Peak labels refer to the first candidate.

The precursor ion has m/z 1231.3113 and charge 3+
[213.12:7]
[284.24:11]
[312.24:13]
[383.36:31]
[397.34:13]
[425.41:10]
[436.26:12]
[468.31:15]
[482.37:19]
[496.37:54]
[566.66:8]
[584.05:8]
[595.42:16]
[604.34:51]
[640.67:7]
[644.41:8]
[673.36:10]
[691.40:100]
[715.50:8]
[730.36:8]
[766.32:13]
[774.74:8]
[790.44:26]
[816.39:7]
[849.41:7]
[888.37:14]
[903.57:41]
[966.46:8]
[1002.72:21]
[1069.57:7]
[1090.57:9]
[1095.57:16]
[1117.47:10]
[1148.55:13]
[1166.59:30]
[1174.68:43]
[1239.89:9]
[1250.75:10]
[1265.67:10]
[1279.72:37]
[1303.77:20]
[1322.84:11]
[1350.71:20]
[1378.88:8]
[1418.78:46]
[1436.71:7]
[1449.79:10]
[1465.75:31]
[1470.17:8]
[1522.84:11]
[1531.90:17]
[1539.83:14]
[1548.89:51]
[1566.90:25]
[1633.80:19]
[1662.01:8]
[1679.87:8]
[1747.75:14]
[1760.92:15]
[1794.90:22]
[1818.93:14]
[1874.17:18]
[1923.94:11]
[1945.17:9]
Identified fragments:
* 436.26 = y4
* 604.34 = y6
* 691.40 = y7
* 790.44 = y8
* 903.57 = y9
* 1002.72 = y10
* 1174.68 = y12
* 1303.77 = y13
* 1418.78 = y14
* 1531.90 = y15
* 1818.93 = y18
* 966.46 = y19++
* 1166.59 = y23++
* 213.12 = b2
* 312.24 = b3
* 425.41 = b4
* 496.37 = b5
* 595.42 = b6
* 1760.92 = b17
* 1874.17 = b18
* 1945.17 = b19
* 1679.87 = b33++
* 673.36 = y7-H2O
* 1250.75 = b24-H2O++
* 284.24 = a3
* 397.34 = a4
* 1662.01 = a16
Rank 1: VIVLAVPPYHVGDTVEAIADTLDEGDVLVSPATGMK
Match confidence: 0.99
Mods: none | Elemental formula: C165H267N39O54S | Theoretical neutral mass: 3690.9066 Da | Precursor error: +1.5 ppm | Intensity explained: 54% | Bonds covered: 20 of 35 | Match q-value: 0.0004 | Neutral mass: 3690.912 Da

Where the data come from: Sample details: run type: fraction series; organism: Candidatus Nanohaloarchaeum antarcticus with Halorubrum lacusprofundi (enrichment co-culture); material: cells (whole cell protein extract); extract: SDS-PAGE gel slice, in-gel trypsin digest; fraction: gel slice below 52 kDa. Cleaved with trypsin. These spectra were measured on Orbitrap Fusion Lumos. Fragment masses are of low resolution, good to about 0.5 m/z.